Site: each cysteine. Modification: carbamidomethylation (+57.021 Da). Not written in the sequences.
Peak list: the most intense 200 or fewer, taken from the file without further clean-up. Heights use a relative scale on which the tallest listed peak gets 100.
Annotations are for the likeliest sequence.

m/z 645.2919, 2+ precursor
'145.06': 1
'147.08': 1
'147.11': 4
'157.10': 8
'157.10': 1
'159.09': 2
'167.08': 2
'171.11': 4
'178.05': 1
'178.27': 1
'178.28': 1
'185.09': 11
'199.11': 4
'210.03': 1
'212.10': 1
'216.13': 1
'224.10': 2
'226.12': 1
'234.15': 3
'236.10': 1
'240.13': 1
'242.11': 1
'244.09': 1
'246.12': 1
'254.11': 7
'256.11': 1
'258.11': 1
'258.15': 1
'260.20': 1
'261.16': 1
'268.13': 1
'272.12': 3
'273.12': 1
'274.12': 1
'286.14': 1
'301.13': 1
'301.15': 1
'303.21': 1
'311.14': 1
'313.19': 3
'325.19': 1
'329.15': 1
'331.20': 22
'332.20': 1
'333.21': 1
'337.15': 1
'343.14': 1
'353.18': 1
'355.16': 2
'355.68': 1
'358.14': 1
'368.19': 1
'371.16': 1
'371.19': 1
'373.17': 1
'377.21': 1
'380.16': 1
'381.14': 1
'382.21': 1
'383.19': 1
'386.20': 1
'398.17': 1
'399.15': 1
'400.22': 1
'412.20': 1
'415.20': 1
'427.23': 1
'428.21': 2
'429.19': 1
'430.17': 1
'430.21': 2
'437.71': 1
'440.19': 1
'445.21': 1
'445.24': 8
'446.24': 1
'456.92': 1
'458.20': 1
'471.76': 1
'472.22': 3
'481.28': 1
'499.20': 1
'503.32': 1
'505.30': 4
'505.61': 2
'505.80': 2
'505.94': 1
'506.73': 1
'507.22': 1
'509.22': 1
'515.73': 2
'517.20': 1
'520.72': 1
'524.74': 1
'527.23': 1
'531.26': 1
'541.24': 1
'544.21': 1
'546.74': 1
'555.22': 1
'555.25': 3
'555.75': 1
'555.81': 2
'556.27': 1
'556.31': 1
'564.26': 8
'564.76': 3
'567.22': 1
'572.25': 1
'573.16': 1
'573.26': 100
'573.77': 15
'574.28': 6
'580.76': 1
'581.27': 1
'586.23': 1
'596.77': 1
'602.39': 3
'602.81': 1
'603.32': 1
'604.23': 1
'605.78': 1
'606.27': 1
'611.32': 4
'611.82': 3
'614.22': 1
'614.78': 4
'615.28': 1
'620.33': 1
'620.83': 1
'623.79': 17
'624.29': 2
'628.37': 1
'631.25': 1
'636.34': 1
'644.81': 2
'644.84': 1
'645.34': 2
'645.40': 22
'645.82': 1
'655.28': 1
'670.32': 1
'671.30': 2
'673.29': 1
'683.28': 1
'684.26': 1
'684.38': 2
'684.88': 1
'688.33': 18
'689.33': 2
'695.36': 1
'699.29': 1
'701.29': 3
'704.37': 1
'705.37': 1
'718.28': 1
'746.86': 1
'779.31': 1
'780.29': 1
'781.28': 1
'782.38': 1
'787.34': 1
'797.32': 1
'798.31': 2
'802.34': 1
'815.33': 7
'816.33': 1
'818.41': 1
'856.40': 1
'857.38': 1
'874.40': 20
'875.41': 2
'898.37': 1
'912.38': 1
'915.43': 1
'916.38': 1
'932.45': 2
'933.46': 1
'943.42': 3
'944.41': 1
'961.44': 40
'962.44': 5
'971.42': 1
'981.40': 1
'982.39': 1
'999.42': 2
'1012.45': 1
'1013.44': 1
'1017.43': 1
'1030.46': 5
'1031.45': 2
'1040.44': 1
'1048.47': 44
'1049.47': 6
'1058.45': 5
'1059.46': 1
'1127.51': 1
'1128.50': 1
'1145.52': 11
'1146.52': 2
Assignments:
  147.11 y1 +K
  234.15 y2 +S
  331.20 y3 +P
  445.24 y4 +N
  574.28 y5 +E
  688.33 y6 +N
  874.40 y7 +W
  437.71 y7++
  961.44 y8 +S
  1048.47 y9 +S
  524.74 y9++
  1145.52 y10 +P
  573.26 y10++
  145.06 b1 +[Carbamyl]-T
  242.11 b2 +P
  329.15 b3 +S
  216.13 y2-H2O
  313.19 y3-H2O
  427.23 y4-H2O
  428.21 y4-NH3
  556.27 y5-H2O
  670.32 y6-H2O
  671.30 y6-NH3
  856.40 y7-H2O
  857.38 y7-NH3
  429.19 y7-NH3++
  943.42 y8-H2O
  944.41 y8-NH3
  472.22 y8-H2O++
  1030.46 y9-H2O
  1031.45 y9-NH3
  515.73 y9-H2O++
  1127.51 y10-H2O
  1128.50 y10-NH3
  564.26 y10-H2O++
  224.10 b2-H2O
  311.14 b3-H2O
  398.17 b4-H2O
  301.15 a3
  157.10 int PS-CO
  167.08 int PS-H2O
  185.09 int PS
  212.10 int NP
  244.09 int NE
  246.12 int SW-CO
  254.11 int PSS-H2O
  256.11 int SW-H2O
  272.12 int PSS
  274.12 int SW
  301.13 int WN
  358.14 int NEN
  430.17 int WNE
  458.20 int PSSW
  517.20 int SWNE
  544.21 int WNEN
  572.25 int PSSWN
  701.29 int PSSWNE
  159.09 imm(W)
  332.20 y3 13C
  446.24 y4 13C
  573.77 y10++ 13C
  689.33 y6 13C
  875.41 y7 13C
  962.44 y8 13C
  1049.47 y9 13C
  1146.52 y10 13C
Shortlist:
- [Carbamyl]-TPSSWNENPSK - 90%
Modified residues: carbamylation on the N-terminus
Formula: C54H80N16O21
Monoisotopic mass: 1288.5684 Da
Precursor mass error: +0.7 ppm
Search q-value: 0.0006
From protein: Trinucleotide repeat-containing gene 6B protein (TNRC6B, Q9UPQ9)
Location: 718-728
Stretches of unproven order: none

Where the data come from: Species listed for the study: Homo sapiens and Mus musculus. Sample details: genotype: JMJD5 catalytically dead mutant. Peptides were produced with trypsin as the protease. Acquisition: HCD on Orbitrap Fusion Lumos.